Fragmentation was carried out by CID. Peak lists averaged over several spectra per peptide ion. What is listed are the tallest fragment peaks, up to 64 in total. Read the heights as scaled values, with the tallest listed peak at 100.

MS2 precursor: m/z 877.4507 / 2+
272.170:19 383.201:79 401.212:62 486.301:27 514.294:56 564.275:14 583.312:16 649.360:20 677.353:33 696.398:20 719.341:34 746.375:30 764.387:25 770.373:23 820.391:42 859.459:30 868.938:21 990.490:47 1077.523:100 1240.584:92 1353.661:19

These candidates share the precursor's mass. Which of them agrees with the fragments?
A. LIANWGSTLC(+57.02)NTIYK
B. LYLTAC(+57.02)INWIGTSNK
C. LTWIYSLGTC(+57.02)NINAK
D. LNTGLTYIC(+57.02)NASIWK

C - LTWIYSLGTC(+57.02)NINAK. Matched b and y ions stand at 1 for A, 0 for B, 11 for C and 0 for D.

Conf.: 0.99
Fragment assignments: 1077.523 y10; 1240.584 y11; 383.201 b3-18; 401.212 b3; 514.294 b4; 990.490 y9; 820.391 y7; 719.341 y6; 677.353 b5; 859.459 b7-18; 746.375 b6-18; 486.301 a4; 764.387 b6; 770.373 y13(2+); 649.360 a5; 1353.661 y12; 564.275 internal-TWIY